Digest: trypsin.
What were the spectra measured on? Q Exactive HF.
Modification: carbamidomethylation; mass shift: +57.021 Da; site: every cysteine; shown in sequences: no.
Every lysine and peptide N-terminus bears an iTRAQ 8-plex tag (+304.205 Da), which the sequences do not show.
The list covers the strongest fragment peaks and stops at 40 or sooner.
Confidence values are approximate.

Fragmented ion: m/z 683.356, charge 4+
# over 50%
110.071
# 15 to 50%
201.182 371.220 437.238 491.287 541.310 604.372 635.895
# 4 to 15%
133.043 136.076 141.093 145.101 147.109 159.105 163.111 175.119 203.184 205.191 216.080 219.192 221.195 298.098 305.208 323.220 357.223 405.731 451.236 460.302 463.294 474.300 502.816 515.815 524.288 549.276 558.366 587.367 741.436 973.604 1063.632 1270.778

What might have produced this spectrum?
WLHCMTDDPPTVKPPTAR - 90%

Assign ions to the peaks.
immonium H	110.071
immonium C(cam)	133.043
y1	175.119
internal HC	298.098
b3(2+)	371.220
b4(2+)	451.236
a1	463.294
b1	491.287
y5-NH3	524.288
y5	541.310
y8(2+)	587.367
b2	604.372
y9(2+)	635.895
b3	741.436
y6	973.604
y9	1270.778